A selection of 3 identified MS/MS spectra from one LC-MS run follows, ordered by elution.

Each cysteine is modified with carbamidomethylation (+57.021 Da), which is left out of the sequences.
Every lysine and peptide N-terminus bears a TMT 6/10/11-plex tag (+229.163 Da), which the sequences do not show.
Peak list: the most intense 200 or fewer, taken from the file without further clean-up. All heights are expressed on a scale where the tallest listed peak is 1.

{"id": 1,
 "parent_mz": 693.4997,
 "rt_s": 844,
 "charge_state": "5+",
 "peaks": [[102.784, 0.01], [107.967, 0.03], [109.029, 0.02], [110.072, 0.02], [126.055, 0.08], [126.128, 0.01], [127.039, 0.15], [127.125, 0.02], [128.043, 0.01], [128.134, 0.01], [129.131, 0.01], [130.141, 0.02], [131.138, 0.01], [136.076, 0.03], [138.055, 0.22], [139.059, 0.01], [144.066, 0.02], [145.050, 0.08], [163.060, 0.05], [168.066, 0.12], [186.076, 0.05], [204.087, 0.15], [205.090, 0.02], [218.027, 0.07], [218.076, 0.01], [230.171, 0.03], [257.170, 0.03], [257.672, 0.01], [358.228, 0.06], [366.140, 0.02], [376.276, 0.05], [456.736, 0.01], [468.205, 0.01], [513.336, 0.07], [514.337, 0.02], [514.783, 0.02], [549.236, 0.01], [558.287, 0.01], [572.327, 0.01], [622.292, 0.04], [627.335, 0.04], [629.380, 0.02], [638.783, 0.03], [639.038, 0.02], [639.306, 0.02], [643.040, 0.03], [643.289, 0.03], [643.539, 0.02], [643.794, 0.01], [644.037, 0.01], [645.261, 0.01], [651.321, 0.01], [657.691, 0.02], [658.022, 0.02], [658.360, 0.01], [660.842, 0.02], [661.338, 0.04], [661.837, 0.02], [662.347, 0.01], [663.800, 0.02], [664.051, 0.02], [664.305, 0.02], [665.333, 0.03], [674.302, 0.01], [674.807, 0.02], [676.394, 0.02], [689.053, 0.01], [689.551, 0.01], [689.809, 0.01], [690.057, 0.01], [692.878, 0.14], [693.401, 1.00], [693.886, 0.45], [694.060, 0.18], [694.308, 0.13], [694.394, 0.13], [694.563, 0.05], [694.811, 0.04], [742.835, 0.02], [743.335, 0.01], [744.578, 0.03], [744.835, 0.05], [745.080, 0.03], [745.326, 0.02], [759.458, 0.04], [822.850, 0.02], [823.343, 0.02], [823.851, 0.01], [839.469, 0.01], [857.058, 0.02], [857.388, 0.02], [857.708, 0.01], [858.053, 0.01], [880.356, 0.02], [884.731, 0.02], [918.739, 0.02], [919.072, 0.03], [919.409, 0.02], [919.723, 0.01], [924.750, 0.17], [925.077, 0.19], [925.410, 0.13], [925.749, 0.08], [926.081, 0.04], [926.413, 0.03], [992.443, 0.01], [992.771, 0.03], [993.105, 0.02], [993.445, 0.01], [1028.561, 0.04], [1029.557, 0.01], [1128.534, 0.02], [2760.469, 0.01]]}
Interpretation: VEN[+892.3172]HTDCHCSTCYYHK selected as M+2, probability 0.90
Formula: C136[13C]8H219N31[15N]2O59S3
Protein match: Glycoprotein hormones alpha chain (Cga, P11962)
Neutral mass: 3462.462 Da (M+2 peak)
Assigned peaks:
138.055: ox HexNAc fragment
925.077: Y1^3+ M+1
924.750: Y1^3+
204.087: ox HexNAc
925.410: Y1^3+ M+2
168.066: ox HexNAc-2H2O
925.749: Y1^3+ M+3
513.336: y2
186.076: ox HexNAc-H2O
376.276: y1
744.835: Y2^4+ M+1
745.080: Y2^4+ M+2
643.289: Y0^4+ M+1
744.578: Y2^4+
643.040: Y0^4+
992.771: Y2^3+ M+1
136.076: Y immonium
230.171: intact tag
257.170: y2^2+
993.105: Y2^3+ M+2
822.850: y10^2+
857.388: Y0^3+ M+1
110.072: H immonium
130.141: tag reporter
857.058: Y0^3+
366.140: ox HexHexNAc
643.539: Y0^4+ M+2
127.125: tag reporter
676.394: y3
742.835: y9^2+
144.066: ox HexNAc fragment
514.337: y2 M+1
205.090: ox HexNAc M+1
880.356: y11^2+
674.807: y8^2+ M+1
745.326: Y2^4+ M+3
131.138: tag reporter
643.794: Y0^4+ M+3
139.059: ox HexNAc fragment M+1
128.134: tag reporter
126.128: tag reporter
674.302: y8^2+
993.445: Y2^3+ M+3
743.335: y9^2+ M+1
839.469: y4
992.443: Y2^3+
572.327: b3
257.672: y2^2+ M+1
129.131: tag reporter

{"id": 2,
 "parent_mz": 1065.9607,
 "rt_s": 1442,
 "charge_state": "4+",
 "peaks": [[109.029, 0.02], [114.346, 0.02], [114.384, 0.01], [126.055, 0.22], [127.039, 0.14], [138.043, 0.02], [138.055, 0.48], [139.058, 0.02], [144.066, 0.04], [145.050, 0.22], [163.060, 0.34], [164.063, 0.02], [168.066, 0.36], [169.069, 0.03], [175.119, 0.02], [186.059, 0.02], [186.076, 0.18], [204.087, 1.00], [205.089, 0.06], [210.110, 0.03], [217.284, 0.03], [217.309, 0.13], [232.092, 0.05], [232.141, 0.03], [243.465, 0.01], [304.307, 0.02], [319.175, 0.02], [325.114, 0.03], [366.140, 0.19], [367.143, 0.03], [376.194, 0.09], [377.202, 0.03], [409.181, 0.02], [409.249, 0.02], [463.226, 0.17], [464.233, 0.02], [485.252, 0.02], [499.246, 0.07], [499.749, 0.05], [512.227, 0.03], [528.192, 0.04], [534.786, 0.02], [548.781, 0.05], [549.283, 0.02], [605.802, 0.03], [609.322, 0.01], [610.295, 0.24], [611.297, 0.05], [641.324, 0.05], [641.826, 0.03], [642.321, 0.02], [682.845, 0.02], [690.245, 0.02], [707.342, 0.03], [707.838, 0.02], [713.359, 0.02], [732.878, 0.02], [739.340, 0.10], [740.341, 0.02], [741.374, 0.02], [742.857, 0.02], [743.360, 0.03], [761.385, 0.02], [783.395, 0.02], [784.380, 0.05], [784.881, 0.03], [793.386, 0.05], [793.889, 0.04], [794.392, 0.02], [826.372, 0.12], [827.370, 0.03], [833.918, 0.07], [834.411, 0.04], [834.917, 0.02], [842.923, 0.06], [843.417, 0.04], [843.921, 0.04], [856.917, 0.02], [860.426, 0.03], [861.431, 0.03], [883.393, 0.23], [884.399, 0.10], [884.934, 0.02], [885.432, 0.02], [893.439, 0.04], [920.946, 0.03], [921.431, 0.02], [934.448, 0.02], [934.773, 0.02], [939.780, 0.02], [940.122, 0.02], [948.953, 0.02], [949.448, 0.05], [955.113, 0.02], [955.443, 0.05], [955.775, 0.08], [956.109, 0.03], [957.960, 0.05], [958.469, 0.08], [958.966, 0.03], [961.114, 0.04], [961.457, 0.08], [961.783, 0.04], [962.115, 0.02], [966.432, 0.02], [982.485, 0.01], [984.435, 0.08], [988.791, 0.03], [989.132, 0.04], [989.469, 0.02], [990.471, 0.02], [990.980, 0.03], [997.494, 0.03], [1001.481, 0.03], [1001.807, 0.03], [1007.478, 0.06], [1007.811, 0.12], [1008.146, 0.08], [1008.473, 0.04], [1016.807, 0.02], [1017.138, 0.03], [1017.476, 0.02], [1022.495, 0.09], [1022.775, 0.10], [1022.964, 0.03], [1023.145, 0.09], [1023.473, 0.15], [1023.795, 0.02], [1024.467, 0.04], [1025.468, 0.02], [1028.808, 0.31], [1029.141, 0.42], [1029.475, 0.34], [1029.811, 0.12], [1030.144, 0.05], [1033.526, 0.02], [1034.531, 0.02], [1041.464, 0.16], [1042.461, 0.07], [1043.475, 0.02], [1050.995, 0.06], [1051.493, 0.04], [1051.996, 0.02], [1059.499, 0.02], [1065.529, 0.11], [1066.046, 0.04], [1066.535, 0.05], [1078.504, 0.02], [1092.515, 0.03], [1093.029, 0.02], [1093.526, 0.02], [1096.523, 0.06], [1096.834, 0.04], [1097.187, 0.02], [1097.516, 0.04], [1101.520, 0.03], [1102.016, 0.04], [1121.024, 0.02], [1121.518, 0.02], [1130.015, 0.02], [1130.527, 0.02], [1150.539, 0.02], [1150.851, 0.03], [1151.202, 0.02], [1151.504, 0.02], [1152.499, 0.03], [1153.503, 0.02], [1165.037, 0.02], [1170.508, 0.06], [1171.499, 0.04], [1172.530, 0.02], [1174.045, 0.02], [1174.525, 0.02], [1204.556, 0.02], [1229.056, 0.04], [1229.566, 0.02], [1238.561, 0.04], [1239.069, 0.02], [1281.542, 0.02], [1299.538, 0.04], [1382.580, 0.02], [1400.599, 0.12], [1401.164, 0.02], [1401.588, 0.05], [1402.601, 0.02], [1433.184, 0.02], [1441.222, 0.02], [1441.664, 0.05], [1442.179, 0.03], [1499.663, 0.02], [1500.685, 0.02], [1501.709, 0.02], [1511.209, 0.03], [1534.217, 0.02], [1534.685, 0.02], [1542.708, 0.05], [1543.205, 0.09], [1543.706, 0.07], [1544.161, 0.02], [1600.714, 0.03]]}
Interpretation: M[+15.9949]HQAFHVN[+1378.4757]ATVTEEGTGSEFSGSGR selected as M+1, probability 0.90
Formula: C170[13C]4H272N37[15N]O83S
Neutral mass: 4259.814 Da (M+1 peak)
Assigned peaks:
204.087: ox HexNAc
138.055: ox HexNAc fragment
1029.141: Y1^3+ M+1
168.066: ox HexNAc-2H2O
1029.475: Y1^3+ M+2
1028.808: Y1^3+
610.295: y6
883.393: y9
366.140: ox HexHexNAc
186.076: ox HexNAc-H2O
463.226: y5
1041.464: y11
1400.599: y14
1029.811: Y1^3+ M+3
826.372: y8
884.399: y9 M+1
739.340: y7
1543.205: Y1^2+ M+1
376.194: y4
961.457: Y0^3+ M+1
984.435: y10
1042.461: y11 M+1
499.246: b6^2+
1543.706: Y1^2+ M+2
1170.508: y12
205.089: ox HexNAc M+1
1096.523: Y2^3+
1542.708: Y1^2+
548.781: b7^2+
949.448: b15^2+
232.092: internal-SGS
641.324: b9^2+
499.749: b6^2+ M+1
611.297: y6 M+1
144.066: ox HexNAc fragment
528.192: ox Hex2HexNAc
961.783: Y0^3+ M+2
961.114: Y0^3+
1299.538: y13
367.143: ox HexHexNAc M+1
827.370: y8 M+1
860.426: b5
990.980: b16-H2O^2+
1600.714: y16
232.141: y2
605.802: b8^2+
920.946: b14^2+
1152.499: y12-H2O
861.431: b5 M+1
641.826: b9^2+ M+1
997.494: b6
377.202: b1
169.069: ox HexNAc-2H2O M+1
512.227: y11-H2O^2+
1153.503: y12-H2O M+1
464.233: y5 M+1
549.283: b7^2+ M+1
139.058: ox HexNAc fragment M+1
962.115: Y0^3+ M+3
740.341: y7 M+1
1499.663: y15
741.374: b11^2+
1204.556: Y4^3+
1281.542: y13-H2O
783.395: b12-NH3^2+
713.359: b4

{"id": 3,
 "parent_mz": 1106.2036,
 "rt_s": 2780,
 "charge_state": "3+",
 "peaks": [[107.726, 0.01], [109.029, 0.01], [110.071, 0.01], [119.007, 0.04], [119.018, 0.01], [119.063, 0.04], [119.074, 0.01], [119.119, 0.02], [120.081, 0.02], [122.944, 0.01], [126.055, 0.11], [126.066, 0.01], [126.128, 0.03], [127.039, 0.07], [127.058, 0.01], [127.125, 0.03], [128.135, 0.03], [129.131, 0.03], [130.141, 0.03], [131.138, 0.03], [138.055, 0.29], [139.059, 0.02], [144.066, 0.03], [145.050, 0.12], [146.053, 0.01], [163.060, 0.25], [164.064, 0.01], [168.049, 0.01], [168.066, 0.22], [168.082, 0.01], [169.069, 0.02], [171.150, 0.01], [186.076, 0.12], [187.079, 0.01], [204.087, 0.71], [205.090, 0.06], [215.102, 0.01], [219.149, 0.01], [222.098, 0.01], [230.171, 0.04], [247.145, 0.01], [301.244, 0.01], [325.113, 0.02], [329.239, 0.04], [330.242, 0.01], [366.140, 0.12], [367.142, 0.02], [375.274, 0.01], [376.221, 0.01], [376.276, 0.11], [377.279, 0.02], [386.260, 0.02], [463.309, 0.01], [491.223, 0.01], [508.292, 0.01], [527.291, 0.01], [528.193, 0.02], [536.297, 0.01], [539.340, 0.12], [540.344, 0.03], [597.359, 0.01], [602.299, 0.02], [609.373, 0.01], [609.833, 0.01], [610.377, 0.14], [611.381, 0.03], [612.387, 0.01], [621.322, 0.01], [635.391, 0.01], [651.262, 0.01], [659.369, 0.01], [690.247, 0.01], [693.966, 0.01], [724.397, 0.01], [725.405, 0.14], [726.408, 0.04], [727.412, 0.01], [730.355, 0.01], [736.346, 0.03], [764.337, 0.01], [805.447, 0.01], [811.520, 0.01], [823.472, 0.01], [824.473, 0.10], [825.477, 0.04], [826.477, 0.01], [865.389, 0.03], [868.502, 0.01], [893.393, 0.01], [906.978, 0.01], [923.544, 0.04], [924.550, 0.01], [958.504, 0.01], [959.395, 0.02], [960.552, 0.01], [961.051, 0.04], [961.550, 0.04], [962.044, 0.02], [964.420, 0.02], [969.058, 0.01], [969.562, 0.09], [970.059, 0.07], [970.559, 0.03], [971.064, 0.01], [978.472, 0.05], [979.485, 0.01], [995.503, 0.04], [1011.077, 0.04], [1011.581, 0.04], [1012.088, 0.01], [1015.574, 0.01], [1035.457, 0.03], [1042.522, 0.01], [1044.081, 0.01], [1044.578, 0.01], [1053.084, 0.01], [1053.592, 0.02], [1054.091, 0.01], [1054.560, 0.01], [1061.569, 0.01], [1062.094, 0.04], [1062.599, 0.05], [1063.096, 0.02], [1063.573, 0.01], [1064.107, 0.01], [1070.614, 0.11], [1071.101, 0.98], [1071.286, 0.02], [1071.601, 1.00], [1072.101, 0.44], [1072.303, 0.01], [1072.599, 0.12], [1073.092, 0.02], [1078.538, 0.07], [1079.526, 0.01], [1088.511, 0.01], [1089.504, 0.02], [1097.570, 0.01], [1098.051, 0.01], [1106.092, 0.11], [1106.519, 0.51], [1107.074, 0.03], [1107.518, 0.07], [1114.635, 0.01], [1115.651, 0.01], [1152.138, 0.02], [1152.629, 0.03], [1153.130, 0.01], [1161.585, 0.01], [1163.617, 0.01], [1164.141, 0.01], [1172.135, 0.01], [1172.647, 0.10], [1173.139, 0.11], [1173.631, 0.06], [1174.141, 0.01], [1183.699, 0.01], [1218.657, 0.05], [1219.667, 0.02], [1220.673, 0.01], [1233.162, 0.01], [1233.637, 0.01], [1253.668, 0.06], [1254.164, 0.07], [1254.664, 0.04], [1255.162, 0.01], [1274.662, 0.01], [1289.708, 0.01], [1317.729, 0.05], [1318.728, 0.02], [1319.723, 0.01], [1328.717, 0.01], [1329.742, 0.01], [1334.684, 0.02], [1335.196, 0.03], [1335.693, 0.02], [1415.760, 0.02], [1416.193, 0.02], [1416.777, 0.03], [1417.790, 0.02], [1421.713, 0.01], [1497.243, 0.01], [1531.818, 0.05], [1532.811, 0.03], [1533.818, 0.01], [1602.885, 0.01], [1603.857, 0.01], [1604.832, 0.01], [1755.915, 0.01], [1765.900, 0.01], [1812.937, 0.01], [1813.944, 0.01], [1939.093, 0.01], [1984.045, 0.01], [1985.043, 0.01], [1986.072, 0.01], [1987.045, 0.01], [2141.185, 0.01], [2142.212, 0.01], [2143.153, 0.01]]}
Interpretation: VGPN[+1378.4757]GTLFVVDAYK, probability 0.90
Formula: C137[13C]8H232N20[15N]2O64
Mass error: +3.2 ppm
Protein match: Adipocyte plasma membrane-associated protein (Apmap, Q7TP48)
Neutral mass: 3315.589 Da
Assigned peaks:
1071.601: Y1^2+ M+1
1071.101: Y1^2+
204.087: ox HexNAc
1072.101: Y1^2+ M+2
138.055: ox HexNAc fragment
168.066: ox HexNAc-2H2O
610.377: y3
725.405: y4
1072.599: Y1^2+ M+3
539.340: y2
366.140: ox HexHexNAc
186.076: ox HexNAc-H2O
1070.614: y7
376.276: y1
1173.139: Y2^2+ M+1
824.473: y5
1172.647: Y2^2+
969.562: Y0^2+
970.059: Y0^2+ M+1
1254.164: Y3^2+ M+1
1253.668: Y3^2+
1173.631: Y2^2+ M+2
205.090: ox HexNAc M+1
329.239: b1
726.408: y4 M+1
923.544: y6
230.171: intact tag
1254.664: Y3^2+ M+2
825.477: y5 M+1
1335.196: Y4^2+ M+1
611.381: y3 M+1
970.559: Y0^2+ M+2
540.344: y2 M+1
131.138: tag reporter
127.125: tag reporter
126.128: tag reporter
129.131: tag reporter
128.135: tag reporter
130.141: tag reporter
144.066: ox HexNAc fragment
1334.684: Y4^2+
528.193: ox Hex2HexNAc
1335.693: Y4^2+ M+2
139.059: ox HexNAc fragment M+1
1053.592: y7-NH3
377.279: y1 M+1
386.260: b2
120.081: F immonium
169.069: ox HexNAc-2H2O M+1
367.142: ox HexHexNAc M+1
924.550: y6 M+1
1255.162: Y3^2+ M+3
1174.141: Y2^2+ M+3
301.244: a1
247.145: internal-FV
187.079: ox HexNAc-H2O M+1
971.064: Y0^2+ M+3
727.412: y4 M+2
612.387: y3 M+2
330.242: b1 M+1
215.102: internal-VD
219.149: internal-FV-CO
826.477: y5 M+2

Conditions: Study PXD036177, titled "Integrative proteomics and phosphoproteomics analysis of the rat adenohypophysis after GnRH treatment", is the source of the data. The biological source of the sample is Rattus norvegicus. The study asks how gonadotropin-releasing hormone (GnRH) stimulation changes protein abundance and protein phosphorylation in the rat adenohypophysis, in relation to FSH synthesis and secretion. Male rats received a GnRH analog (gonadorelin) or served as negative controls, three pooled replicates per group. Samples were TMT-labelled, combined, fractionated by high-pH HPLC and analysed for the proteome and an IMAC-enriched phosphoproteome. Recorded for this sample: material: adenohypophysis; multiplexed conditions: negative control and GnRH (gonadorelin) treated. enzyme=trypsin. Fragmentation was carried out by HCD, with Q Exactive HF as the instrument.